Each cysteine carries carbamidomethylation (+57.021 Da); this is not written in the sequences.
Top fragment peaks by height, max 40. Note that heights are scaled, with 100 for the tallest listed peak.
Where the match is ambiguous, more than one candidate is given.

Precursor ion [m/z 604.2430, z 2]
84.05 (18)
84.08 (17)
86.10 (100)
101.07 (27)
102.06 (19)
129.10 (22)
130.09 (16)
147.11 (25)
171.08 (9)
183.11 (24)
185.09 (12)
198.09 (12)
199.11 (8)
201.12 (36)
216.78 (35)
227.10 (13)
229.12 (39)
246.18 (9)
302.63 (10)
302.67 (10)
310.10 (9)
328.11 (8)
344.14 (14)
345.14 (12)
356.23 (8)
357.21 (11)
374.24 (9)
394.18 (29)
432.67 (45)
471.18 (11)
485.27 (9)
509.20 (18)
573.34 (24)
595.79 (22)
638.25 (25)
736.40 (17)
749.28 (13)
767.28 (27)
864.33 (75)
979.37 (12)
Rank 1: LDDPEEDCSK
How sure: very strong
Chemical formula: C47H74N12O23S | Calculated monoisotopic mass: 1206.4710 Da | Error: +0.3 ppm | Matched intensity: 69% | Cleavages seen: 7 of 9 | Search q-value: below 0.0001 | From protein: Aspartate--tRNA ligase, cytoplasmic (EmuJ_000777100, A0A068YAA8) | Residues: 30-39 | Stretches of unproven order: L1-D2, C8-S9
What each peak is: 84.05 immonium E-H2O, 84.08 immonium K-NH3, 86.10 immonium L/I, 102.06 immonium E, 129.10 y1-H2O, 130.09 y1-NH3, 147.11 y1, 199.11 int PE-CO, 201.12 a2, 227.10 int PE, 229.12 b2, 328.11 int DDP, 344.14 b3, 394.18 y3, 432.67 y7(2+), 471.18 int DPEE, 509.20 y4, 638.25 y5, 749.28 y6-H2O, 767.28 y6, 864.33 y7, 979.37 y8
Likely interfering peptide: QSEQYAQQVK (2+, m/z 604.80): 246.18 y2, 345.14 b3, 374.24 y3, 573.34 y5, 736.40 y6

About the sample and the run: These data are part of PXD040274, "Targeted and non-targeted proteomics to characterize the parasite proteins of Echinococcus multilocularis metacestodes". Organism(s): Echinococcus multilocularis. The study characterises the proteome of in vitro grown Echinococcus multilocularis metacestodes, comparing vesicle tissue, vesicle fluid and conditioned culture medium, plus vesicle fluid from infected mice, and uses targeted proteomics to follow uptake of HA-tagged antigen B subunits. Sample details: material: metacestode vesicle tissue; method: nanoLC C18, Q Exactive, data-dependent label-free. The digestion used trypsin. Fragmented using HCD.